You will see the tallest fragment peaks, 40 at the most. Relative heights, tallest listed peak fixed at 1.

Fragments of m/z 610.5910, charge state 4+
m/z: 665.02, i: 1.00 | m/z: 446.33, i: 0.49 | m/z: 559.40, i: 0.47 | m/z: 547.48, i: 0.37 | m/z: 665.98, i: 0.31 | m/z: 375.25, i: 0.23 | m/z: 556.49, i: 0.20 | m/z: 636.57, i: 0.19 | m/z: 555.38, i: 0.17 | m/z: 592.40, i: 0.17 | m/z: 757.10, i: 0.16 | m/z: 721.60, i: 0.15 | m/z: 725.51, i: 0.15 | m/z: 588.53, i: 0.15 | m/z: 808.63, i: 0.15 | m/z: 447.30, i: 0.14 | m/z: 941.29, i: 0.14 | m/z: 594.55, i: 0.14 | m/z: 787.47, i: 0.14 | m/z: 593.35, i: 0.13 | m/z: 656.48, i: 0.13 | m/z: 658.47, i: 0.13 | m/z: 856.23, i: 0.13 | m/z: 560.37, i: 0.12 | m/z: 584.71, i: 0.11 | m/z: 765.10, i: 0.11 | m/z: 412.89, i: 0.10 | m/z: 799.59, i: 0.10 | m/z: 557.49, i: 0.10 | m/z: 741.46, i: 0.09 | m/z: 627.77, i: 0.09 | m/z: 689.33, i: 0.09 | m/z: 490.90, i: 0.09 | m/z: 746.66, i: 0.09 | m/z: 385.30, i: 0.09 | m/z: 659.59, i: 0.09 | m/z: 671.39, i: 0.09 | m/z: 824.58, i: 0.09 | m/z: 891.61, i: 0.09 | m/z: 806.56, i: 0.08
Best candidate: AVITGLGIVSSIGNNQQEVLASLR (99%)
Formula: C105H183N31O35 | Explained intensity: 67% | Backbone bonds with an ion: 13 of 23 | Observed mass: 2438.335 Da
Assigned peaks: 375.25 (y3) | 385.30 (b4) | 446.33 (y4) | 447.30 (y4 iso1) | 547.48 (b12-H2O(2+)) | 555.38 (b6) | 556.49 (b12(2+)) | 559.40 (y5) | 560.37 (y5 iso1) | 636.57 (y11(2+)) | 658.47 (y6) | 665.02 (y12(2+)) | 721.60 (y13(2+)) | 725.51 (b8) | 765.10 (y14(2+)) | 787.47 (y7) | 806.56 (b9-H2O) | 808.63 (y15(2+)) | 824.58 (b9) | 891.61 (b18(2+)) | 941.29 (b19(2+))

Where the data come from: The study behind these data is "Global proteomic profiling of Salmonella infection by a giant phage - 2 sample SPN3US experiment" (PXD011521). Enzymatic digestion was performed using trypsin. The mass spectrometer was LTQ Orbitrap Velos. Low-resolution MS/MS; allow 0.5 m/z on fragment masses.